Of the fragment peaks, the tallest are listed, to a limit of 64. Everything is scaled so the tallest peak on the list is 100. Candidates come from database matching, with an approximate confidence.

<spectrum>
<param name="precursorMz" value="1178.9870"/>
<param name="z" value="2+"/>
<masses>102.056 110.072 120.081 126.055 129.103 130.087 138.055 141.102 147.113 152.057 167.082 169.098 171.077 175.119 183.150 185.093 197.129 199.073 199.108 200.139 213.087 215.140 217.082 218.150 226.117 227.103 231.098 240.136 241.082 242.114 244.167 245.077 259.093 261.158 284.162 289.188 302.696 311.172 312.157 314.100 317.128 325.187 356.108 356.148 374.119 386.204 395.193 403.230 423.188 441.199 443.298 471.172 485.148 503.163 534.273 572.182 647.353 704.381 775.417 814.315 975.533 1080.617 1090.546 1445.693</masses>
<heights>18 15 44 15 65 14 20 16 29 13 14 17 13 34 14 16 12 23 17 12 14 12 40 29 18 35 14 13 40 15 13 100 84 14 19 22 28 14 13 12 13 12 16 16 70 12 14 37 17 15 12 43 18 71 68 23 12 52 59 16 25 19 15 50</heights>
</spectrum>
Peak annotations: 102.06 is E immonium, 129.10 is y_1-H2O, 130.09 is y_1-NH3, 147.11 is y_1, 199.11 is EP-CO internal, 200.14 is y_2-H2O, 217.08 is a_2, 218.15 is y_2, 227.10 is EP internal, 231.10 is EE-CO internal, 241.08 is EE-H2O internal, 245.08 is b_2, 259.09 is EE internal, 289.19 is y_3, 317.13 is MNA internal, 356.11 is b_3-H2O, 356.15 is EPE internal, 374.12 is b_3, 386.20 is y_4-NH3, 403.23 is y_4, 471.17 is PEED internal, 485.15 is b_4-H2O, 503.16 is b_4, 534.27 is y_5, 647.35 is y_6, 704.38 is y_7, 775.42 is y_8, 814.32 is b_7-H3PO4, 975.53 is y_10, 1090.55 is y_11, 1445.69 is y_14
Peptide candidates:
1. DEEEIS(ph)EPEEDSIAGIMNAAK (very strong)
Modifications: phosphorylation on S6
Molecular formula: C93H150N23O44PS
Calculated monoisotopic mass: 2355.9665 Da
Intensity explained: 66%
Protein: Translocation complex component (NCU00169, Q7RXN9)
Protein positions: 640-660
Taxon: Neurospora crassa
Observed mass: 2355.959 Da

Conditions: The sample derives from Neurospora crassa. The sample: strain: FGSC 2489; genotype: wild type; medium: Vogel's salts, pre-grown on 2% sucrose; treatment: cellobiose; dose: 0.5%; time: 2 minute; extract: IMAC phosphopeptide enrichment. The digest was prepared with trypsin. Instrument of acquisition: Q Exactive.